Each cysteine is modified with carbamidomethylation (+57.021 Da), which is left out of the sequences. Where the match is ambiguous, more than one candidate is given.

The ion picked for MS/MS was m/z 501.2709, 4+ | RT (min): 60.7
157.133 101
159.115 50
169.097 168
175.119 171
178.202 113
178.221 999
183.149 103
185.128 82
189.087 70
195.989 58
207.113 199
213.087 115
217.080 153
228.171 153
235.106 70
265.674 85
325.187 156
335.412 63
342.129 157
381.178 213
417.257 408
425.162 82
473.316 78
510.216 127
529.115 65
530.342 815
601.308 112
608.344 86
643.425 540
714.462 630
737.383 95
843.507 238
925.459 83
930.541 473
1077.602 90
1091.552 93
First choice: VKPAPDETSFSEALLK[+114.0429]R
Reliability: high, 99%
Mods: a diglycine remnant of ubiquitin on K16
Calculated mass: 2001.0531 Da
Mass error: +0.7 ppm
Matched intensity: 71%
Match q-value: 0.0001
Organism: Homo sapiens
Measured neutral mass: 2001.054 Da
Residues whose order the peaks leave open: V1-K2, P3-D6, T8-S9
Assigned peaks:
157.133  int. AL-CO
169.097  int. PA
175.119  y(1)
185.128  int. AL
189.087  int. TS
207.113  int. SF-CO
213.087  int. PD
217.080  int. SE
228.171  b(2)
235.106  int. SF
265.674  y(3)++
342.129  int. PDE
381.178  int. PAPD
417.257  y(2)
530.342  y(3)
608.344  b(6)
643.425  y(4)
714.462  y(5)
737.383  b(7)
843.507  y(6)
925.459  b(9)
930.541  y(7)
1077.602  y(8)

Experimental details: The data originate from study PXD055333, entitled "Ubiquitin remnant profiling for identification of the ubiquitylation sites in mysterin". organism=Homo sapiens. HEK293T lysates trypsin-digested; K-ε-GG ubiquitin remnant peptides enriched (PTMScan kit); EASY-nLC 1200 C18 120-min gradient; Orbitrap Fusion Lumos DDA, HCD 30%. Experimental condition: strain: HEK293T; material: cells; genotype: mysterin RING finger and RZ finger mutant (H4014N/H4509A) overexpression; extract: K-ε-GG ubiquitin remnant peptide enrichment. Digestion: trypsin. Precursors were fragmented using HCD; instrument: Orbitrap Fusion Lumos.